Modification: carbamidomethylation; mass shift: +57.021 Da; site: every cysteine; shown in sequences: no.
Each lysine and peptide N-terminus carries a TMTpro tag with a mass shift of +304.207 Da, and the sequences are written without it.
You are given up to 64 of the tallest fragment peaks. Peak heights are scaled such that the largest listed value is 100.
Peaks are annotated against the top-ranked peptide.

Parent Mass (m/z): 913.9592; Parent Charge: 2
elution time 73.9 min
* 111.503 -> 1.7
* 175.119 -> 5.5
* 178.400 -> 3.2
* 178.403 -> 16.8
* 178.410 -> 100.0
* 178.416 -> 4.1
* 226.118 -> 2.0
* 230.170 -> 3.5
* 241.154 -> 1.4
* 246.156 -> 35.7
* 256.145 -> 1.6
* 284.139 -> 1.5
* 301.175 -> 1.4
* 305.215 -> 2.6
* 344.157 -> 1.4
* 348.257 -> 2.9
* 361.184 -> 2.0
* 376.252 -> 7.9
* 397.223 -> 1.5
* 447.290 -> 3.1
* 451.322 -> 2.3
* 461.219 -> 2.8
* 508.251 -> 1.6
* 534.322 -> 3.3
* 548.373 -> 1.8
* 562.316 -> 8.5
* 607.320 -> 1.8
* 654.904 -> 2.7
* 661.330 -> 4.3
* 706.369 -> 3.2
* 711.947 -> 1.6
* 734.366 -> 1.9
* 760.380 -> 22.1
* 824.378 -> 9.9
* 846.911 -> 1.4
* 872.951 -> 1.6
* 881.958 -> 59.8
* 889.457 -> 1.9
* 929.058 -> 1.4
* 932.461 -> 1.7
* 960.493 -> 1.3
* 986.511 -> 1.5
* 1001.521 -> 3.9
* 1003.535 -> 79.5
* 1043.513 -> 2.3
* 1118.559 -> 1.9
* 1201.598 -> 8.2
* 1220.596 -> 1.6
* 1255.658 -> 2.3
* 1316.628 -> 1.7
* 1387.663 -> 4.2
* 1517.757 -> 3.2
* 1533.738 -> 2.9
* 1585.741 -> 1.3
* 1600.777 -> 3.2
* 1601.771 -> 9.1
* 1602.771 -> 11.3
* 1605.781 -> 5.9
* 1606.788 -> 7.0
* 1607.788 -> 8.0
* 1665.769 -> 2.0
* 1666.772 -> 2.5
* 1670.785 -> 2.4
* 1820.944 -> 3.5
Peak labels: y1 = 175.12; y2 = 246.16; tag ion = 305.22; y3-NH3 = 344.16; a1 = 348.26; y3 = 361.18; b1 = 376.25; PWL internal = 397.22; b2 = 447.29; y4 = 508.25; a3 = 534.32; b3 = 562.32; y5 = 607.32; b5-CH4SO = 760.38; b5 = 824.38; prec-CH4SO(2+) = 881.96; y7-NH3 = 889.46; y8-NH3 = 986.51; y8 = 1003.54; b7-CH4SO = 1043.51; y9 = 1118.56; y10-CH4SO = 1201.60; b8 = 1220.60; b9-CH4SO = 1255.66; y11-CH4SO = 1316.63; y12-CH4SO = 1387.66; b11-CH4SO = 1517.76
Candidates, best first:
1) AADM[+15.9949]DPWLVFDAR: very high
Mods: oxidation on M4; Molecular formula: C76[13C]7H124N18[15N]2O24S; Theoretical neutral mass: 1825.8994 Da; Matched intensity: 55%; Backbone bonds with an ion: 10 of 12; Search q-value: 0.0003; Protein: UPF0696 protein C11orf68 (C11orf68, Q9H3H3); Taxon: Homo sapiens; Specificity: one end was not made by the enzyme; Residues the ladder does not order: P6-L8

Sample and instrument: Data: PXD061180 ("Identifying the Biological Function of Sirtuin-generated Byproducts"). Sample source (organism): Homo sapiens. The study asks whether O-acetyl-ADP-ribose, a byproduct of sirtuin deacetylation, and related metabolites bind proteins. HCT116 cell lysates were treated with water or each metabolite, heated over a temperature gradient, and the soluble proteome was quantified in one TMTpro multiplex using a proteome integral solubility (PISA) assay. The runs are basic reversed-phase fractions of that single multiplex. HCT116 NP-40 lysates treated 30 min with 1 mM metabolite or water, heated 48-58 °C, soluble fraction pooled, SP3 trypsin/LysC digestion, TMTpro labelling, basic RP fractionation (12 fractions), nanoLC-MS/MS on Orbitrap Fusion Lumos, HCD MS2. Experimental condition: strain: HCT116; material: cell lysate; extract: soluble fraction after 48-58 °C heat gradient; multiplexed treatments: water control, O-acetyl-ADP-ribose, ADP-ribose, nicotinamide, NAD, AMP (1 mM each). enzyme=trypsin. Peptides were fragmented with HCD and the spectra were recorded on Orbitrap Fusion Lumos.